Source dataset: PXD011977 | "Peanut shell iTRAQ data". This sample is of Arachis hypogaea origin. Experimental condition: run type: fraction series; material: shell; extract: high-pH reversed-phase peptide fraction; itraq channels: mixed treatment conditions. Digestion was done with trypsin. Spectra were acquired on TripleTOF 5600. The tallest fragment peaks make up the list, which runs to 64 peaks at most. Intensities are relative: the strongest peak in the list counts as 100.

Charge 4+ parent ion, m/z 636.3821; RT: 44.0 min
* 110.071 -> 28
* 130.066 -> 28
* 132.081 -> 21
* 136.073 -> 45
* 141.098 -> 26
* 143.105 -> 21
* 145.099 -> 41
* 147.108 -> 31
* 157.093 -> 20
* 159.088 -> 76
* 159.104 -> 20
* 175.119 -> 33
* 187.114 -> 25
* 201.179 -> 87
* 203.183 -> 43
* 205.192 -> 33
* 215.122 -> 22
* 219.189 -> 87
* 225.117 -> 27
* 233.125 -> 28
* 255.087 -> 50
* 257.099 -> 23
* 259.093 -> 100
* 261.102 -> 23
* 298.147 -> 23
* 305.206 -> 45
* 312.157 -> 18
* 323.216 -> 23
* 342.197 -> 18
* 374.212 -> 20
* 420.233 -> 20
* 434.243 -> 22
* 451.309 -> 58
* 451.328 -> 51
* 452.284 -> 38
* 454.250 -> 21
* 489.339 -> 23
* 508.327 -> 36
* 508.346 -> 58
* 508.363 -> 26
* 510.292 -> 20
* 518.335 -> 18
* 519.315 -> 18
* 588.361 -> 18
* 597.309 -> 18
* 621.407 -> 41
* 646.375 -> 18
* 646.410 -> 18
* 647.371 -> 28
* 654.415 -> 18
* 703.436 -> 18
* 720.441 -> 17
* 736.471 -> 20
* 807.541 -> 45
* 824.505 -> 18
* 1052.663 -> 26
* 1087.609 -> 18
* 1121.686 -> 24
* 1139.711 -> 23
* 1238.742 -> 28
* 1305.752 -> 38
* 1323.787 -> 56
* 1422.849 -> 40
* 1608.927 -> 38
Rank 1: (+304.21)-K(+304.21)APFSPSVWEAILGK(+304.21)
Assignment confidence: 90%
Also possible: none
Modifications: an iTRAQ 8-plex tag on the N-terminus, an iTRAQ 8-plex tag on K1 and an iTRAQ 8-plex tag on K15
Molecular formula: C99[13C]21H192N27[15N]3O29
Precursor mass error: -3.7 ppm
Observed mass: 2541.499 Da
Peak assignments: {"508.346": "y2", "518.335": "b4-NH3^2", "1052.663": "b4", "1121.686": "b5-H2O", "1139.711": "b5", "1305.752": "b7-H2O", "1323.787": "b7", "1422.849": "b8", "1608.927": "b9"}